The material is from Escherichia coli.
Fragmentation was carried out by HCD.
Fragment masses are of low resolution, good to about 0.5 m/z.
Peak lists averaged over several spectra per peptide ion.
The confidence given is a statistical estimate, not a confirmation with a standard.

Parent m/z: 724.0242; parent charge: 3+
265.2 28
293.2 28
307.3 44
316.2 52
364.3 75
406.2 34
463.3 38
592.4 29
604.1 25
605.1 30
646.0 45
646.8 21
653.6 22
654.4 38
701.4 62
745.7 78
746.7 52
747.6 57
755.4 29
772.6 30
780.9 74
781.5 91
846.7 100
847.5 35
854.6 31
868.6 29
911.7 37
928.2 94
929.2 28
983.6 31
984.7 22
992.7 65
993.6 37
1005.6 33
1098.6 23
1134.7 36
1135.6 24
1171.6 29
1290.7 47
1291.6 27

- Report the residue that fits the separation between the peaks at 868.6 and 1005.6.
  The match is histidine (H): gap 137.0, residue mass 137.1.

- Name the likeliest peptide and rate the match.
  SVEYMAAQGVEHL(+6.02)YEVGPGK - firm

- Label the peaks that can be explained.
  y8 = 868.6; y9 = 1005.6; y10 = 1134.7; y12 = 1290.7; y12++ = 646.0; y14++ = 745.7; y15++ = 780.9; y16++ = 846.7; y17++ = 928.2; y18++ = 992.7; b3 = 316.2; b5-H2O = 592.4; y10 M+1 = 1135.6; y12 M+1 = 1291.6

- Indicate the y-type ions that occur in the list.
  y8, y9, y10, y12, y14, y15, y16, y17 and y18.

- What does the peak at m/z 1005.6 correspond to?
  Ion y9 is the peak at m/z 1005.6: the last 9 residues (HLYEVGPGK), charge 1+.